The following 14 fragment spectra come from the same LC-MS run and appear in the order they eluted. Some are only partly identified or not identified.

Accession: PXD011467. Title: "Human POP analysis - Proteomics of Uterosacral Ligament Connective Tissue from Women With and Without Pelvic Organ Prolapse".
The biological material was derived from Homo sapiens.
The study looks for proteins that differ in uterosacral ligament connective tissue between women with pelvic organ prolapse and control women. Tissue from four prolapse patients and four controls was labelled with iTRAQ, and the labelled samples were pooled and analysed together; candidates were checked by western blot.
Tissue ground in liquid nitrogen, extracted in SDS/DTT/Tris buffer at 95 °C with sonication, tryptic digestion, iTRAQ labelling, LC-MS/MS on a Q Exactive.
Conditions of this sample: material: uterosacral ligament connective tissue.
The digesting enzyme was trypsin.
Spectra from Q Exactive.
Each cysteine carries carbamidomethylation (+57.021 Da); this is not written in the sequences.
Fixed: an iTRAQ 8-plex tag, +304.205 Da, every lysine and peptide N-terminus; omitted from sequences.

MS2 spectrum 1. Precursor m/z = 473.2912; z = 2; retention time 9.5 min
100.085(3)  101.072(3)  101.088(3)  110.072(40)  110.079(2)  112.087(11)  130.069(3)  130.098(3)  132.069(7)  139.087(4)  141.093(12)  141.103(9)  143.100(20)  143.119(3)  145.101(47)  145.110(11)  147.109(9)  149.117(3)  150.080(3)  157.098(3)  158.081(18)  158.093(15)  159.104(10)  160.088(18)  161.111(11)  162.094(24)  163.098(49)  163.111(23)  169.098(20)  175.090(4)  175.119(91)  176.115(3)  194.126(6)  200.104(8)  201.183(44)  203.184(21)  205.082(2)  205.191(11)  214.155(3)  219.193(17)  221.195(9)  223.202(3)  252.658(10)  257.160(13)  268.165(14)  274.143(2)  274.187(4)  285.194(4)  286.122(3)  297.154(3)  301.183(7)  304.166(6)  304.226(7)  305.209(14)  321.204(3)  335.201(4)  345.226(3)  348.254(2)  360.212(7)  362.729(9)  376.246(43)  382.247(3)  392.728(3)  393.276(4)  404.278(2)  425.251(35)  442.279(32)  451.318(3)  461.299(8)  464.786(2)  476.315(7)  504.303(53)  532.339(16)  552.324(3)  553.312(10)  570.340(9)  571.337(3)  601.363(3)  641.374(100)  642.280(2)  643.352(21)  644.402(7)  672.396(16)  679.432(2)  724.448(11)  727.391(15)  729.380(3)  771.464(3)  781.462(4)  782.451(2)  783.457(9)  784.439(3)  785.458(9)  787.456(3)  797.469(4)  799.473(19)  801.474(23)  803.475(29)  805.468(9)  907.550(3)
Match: AGAPLGR
Match confidence: possible, 40%
Other contenders: none of these - possible, 60%
Labelled peaks: Imm-R-NH3 112.09 | y1-NH3+ 158.09 | y1+ 175.12 | y5++ 257.16 | int(PLG) 268.17 | y3+ 345.23 | a1+ 348.25 | b1+ 376.25 | y4-NH3+ 425.25 | y4+ 442.28 | prec-NH3++ 464.79 | a3+ 476.32 | b3+ 504.30 | y6-NH3+ 553.31 | y6+ 570.34 | b4+ 601.36 | b6+ 771.46

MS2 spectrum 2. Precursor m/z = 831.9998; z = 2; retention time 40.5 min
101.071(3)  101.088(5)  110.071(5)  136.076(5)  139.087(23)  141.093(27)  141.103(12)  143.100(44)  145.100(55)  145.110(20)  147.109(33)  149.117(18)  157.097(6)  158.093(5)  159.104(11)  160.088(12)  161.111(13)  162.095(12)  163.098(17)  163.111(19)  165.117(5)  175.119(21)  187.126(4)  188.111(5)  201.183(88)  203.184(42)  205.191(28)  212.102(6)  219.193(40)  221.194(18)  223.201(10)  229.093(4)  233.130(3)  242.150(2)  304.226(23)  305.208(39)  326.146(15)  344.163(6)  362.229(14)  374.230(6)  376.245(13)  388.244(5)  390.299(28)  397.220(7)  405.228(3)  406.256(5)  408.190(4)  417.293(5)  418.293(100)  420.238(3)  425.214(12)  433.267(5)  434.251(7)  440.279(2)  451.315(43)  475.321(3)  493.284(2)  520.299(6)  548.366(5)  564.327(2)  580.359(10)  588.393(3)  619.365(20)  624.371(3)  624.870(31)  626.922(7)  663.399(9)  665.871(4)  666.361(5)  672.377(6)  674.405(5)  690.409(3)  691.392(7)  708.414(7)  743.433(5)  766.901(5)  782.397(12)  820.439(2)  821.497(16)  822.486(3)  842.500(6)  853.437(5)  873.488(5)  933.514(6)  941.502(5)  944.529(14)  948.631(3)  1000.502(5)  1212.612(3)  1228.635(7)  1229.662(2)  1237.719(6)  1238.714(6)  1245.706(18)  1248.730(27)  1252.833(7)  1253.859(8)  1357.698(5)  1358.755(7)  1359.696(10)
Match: LPNNVLQEK
Match confidence: likely, 80%
Other contenders: none of these - unlikely, 20%
Labelled peaks: Imm-Q 101.07 | tag ion 305.21 | a1+ 390.30 | b1+ 418.29 | y1+ 451.32 | y2+ 580.36 | y3-H2O+ 690.41 | y3-NH3+ 691.39 | y3+ 708.41 | b4+ 743.43 | y4+ 821.50 | b5+ 842.50 | y8+ 1245.71

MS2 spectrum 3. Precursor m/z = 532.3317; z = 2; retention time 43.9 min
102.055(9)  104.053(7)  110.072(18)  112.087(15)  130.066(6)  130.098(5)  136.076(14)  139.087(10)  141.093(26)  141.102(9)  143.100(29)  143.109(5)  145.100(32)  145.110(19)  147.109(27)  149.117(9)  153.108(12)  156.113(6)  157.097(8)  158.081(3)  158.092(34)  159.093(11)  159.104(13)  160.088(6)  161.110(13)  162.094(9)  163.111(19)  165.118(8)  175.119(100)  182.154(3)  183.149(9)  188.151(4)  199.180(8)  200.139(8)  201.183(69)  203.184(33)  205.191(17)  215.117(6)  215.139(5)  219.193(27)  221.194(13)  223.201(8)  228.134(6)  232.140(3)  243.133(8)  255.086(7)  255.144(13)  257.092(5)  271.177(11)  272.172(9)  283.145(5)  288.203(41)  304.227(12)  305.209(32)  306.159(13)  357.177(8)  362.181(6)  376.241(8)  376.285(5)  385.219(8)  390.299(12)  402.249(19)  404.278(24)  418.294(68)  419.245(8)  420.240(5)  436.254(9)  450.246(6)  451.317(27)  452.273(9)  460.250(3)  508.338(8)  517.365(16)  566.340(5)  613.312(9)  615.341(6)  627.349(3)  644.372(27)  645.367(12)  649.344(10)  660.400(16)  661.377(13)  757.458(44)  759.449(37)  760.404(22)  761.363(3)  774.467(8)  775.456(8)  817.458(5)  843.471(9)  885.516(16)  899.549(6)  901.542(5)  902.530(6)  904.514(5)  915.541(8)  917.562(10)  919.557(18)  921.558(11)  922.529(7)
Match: unknown

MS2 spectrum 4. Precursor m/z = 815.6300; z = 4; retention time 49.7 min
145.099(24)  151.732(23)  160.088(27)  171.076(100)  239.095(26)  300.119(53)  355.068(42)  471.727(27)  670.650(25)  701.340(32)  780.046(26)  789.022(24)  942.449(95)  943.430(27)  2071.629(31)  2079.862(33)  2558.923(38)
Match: not identified

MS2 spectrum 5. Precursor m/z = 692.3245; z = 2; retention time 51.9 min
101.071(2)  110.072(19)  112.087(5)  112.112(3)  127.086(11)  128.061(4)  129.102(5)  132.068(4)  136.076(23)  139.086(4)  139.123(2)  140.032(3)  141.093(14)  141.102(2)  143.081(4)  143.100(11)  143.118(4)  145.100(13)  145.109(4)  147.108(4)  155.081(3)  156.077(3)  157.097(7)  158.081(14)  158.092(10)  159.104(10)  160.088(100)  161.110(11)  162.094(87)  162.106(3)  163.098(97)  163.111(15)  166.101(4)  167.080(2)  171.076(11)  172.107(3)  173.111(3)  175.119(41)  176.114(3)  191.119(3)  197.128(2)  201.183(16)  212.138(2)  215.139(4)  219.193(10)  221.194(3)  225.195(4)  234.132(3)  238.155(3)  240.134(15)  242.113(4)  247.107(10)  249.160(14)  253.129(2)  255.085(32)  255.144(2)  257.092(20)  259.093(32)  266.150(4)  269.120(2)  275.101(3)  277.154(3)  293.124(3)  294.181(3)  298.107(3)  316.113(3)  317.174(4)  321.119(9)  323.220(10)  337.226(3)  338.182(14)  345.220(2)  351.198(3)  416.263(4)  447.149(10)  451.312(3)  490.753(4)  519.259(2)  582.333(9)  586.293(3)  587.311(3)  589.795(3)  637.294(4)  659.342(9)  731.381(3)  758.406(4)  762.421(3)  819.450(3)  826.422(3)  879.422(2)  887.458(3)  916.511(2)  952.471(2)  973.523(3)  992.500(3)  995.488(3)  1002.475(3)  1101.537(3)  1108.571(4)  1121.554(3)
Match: not identified

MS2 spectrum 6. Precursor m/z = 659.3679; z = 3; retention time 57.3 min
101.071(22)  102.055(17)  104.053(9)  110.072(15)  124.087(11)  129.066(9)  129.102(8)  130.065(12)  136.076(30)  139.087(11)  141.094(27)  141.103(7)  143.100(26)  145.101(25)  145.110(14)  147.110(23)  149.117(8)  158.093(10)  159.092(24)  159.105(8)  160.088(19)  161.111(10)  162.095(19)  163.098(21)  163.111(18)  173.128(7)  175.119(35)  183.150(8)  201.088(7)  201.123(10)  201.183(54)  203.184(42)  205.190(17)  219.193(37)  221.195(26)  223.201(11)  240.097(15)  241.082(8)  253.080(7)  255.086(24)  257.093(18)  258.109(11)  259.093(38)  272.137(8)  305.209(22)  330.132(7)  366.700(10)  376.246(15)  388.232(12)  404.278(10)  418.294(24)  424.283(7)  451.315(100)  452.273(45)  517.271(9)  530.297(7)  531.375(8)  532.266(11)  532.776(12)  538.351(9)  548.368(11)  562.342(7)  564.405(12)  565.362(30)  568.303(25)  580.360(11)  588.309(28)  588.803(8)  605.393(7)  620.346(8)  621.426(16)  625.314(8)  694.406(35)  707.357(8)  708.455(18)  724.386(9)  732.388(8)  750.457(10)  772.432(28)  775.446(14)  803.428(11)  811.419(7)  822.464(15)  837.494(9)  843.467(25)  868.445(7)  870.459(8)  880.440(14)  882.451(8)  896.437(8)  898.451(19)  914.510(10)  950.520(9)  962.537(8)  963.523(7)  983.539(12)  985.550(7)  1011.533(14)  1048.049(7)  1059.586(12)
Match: unassigned

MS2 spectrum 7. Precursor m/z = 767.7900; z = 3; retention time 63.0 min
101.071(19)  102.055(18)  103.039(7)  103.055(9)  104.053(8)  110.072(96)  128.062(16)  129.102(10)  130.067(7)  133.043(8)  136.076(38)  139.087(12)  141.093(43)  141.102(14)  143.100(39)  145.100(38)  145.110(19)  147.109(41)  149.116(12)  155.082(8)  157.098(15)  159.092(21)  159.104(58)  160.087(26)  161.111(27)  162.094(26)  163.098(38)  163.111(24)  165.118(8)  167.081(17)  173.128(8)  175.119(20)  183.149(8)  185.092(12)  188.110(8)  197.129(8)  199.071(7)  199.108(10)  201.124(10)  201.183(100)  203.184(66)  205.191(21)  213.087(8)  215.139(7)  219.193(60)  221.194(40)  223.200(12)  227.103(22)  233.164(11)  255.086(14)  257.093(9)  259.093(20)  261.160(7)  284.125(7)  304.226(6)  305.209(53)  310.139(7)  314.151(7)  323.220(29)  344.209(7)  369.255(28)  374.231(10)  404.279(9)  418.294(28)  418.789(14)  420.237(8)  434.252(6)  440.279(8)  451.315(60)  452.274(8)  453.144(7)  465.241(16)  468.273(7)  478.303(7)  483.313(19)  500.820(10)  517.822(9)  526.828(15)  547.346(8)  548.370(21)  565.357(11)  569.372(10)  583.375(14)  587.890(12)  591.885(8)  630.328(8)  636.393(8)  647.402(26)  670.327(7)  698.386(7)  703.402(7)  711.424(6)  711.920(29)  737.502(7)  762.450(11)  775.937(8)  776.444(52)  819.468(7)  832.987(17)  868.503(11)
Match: unidentified

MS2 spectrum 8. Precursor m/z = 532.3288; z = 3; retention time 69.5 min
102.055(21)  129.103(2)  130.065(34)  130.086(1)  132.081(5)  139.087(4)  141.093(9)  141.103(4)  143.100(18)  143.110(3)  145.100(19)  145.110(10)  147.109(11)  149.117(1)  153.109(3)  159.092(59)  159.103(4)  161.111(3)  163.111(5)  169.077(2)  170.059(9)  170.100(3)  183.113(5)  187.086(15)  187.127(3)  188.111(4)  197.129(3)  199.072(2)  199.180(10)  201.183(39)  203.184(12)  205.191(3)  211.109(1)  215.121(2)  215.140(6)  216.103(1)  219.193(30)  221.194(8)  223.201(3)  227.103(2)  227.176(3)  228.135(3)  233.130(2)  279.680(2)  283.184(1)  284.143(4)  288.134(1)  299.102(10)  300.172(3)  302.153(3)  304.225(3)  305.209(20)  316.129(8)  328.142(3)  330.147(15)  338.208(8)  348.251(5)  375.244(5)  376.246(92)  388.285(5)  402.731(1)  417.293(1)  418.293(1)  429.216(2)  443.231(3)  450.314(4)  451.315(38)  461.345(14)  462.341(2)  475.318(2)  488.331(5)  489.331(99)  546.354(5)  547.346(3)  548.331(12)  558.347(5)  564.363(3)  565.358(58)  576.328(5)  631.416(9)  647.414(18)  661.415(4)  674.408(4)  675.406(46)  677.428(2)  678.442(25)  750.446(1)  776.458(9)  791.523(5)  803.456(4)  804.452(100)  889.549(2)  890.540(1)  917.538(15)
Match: LEQELVQK
Match confidence: unlikely, 20%
Other contenders: LQELEGAVK - unlikely, 15%; none of these - likely, 65%
Labelled peaks for the first candidate: Imm-E 102.06 | b1+ 418.29 | y1+ 451.32 | b2+ 547.35 | a3+ 647.41 | y3-NH3+ 661.42 | b3+ 675.41 | y3+ 678.44 | y4+ 791.52 | b4+ 804.45 | b5+ 917.54

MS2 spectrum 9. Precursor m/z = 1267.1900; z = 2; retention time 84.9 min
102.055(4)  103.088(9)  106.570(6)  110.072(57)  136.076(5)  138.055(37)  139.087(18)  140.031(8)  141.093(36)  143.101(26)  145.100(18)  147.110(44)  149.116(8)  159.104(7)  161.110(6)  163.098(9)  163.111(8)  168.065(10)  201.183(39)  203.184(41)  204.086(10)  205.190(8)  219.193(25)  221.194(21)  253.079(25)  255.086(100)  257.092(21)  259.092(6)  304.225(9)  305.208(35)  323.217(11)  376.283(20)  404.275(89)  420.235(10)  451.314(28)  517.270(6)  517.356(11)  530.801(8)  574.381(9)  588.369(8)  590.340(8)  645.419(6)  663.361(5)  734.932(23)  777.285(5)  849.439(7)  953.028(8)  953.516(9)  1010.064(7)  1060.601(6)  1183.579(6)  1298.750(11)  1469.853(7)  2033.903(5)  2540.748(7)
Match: unidentified

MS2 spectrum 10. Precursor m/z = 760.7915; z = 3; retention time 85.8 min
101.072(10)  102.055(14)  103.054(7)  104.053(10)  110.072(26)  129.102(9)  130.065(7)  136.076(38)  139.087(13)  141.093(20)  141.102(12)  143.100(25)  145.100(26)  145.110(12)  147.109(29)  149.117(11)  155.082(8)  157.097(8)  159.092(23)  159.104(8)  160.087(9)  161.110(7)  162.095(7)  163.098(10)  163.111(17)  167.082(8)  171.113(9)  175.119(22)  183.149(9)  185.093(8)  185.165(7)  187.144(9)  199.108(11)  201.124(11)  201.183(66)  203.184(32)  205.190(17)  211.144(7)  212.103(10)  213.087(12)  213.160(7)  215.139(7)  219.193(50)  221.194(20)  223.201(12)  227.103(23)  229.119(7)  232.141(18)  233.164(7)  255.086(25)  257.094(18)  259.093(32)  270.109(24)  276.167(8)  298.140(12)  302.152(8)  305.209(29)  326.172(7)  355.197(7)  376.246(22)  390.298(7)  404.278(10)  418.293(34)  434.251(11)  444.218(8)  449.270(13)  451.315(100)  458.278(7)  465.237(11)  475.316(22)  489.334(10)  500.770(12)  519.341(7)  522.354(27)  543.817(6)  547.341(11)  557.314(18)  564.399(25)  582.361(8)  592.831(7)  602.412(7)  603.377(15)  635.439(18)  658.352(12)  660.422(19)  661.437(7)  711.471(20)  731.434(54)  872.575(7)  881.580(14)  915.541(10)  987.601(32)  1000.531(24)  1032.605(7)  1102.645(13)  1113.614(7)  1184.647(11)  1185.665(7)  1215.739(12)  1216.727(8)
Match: ELLVLDPEAFTILAK
Match confidence: probable, 85%
Other contenders: none of these - unlikely, 15%
Modifications: only the fixed ones; Precursor mass error: -3.3 ppm; Explained intensity: 16%; Stretches of unproven order: V4-L5, P7-I12
Labelled peaks: Imm-E 102.06 | b1+ 434.25 | y1+ 451.32 | a2+ 519.34 | y2+ 522.35 | b2+ 547.34 | y3+ 635.44 | b3+ 660.42 | b5+ 872.58 | y14-NH3++ 915.54 | b6+ 987.60
Another precursor seems to contribute: AVQQPDGLAVLGIFLK, 3+, precursor 759.80. Ions: b2+ 475.32 | y2+ 564.40 | b3+ 603.38 | y3+ 711.47 | b4+ 731.43 | y5+ 881.58 | b7+ 1000.53 | b8+ 1113.61

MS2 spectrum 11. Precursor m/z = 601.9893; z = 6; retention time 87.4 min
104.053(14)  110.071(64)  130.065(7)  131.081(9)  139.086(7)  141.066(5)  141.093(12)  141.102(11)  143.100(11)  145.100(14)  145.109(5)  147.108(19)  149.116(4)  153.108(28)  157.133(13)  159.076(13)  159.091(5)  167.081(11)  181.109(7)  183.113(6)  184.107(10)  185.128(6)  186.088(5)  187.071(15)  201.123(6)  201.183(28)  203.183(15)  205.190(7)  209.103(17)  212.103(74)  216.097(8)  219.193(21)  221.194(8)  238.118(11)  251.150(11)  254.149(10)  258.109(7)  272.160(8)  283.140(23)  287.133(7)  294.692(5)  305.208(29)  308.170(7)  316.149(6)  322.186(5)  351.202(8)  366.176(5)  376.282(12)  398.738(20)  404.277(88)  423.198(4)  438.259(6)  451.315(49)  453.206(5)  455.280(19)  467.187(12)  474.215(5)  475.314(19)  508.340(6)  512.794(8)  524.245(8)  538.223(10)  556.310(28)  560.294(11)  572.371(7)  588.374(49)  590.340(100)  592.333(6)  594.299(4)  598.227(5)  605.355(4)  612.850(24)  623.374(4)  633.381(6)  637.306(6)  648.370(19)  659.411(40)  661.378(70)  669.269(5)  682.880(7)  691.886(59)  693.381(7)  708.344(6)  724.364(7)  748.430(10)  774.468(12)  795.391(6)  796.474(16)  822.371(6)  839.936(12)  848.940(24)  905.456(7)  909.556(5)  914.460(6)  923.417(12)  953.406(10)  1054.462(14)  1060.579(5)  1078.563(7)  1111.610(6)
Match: no reliable match
Part of the spectrum fits: VADALTNAVAHVDDMPNALSALSDLHAHK, 6+, precursor 601.66. Ions: y1+ 451.32 | y2+ 588.37 | y3+ 659.41 | b4+ 661.38 | b5+ 774.47 | y4+ 796.47 | y5+ 909.56 | y7+ 1111.61

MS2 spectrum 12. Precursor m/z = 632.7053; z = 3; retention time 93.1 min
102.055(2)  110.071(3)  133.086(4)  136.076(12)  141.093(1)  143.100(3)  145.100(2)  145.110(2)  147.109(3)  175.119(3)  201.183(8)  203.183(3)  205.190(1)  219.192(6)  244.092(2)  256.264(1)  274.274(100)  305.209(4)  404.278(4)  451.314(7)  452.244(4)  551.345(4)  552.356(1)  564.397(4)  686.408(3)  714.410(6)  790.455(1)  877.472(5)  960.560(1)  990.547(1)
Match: VFYYLVQDLK
Match confidence: probable, 95%
Modifications: only the fixed ones; Precursor mass error: -4.1 ppm; Explained intensity: 25%; Stretches of unproven order: V6-D8
Labelled peaks: Imm-Y 136.08 | tag ion 305.21 | b1+ 404.28 | y1+ 451.31 | b2+ 551.35 | y2+ 564.40 | a3+ 686.41 | b3+ 714.41 | y4-NH3+ 790.46 | b4+ 877.47 | b5+ 990.55

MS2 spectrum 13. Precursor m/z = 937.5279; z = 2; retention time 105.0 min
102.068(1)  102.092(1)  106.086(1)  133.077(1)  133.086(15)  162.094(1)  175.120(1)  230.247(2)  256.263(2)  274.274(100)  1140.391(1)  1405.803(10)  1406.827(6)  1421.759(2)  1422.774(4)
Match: unassigned

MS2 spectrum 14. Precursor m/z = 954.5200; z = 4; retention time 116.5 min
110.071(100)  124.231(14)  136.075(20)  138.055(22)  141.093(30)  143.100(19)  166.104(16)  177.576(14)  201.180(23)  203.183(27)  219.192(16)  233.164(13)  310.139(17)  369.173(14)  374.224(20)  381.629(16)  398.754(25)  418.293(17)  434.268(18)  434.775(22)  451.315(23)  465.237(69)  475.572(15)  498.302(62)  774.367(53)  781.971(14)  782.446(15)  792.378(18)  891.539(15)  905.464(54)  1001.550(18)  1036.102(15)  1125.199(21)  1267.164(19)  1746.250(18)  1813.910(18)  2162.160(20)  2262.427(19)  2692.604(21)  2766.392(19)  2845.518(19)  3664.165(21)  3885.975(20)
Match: unassigned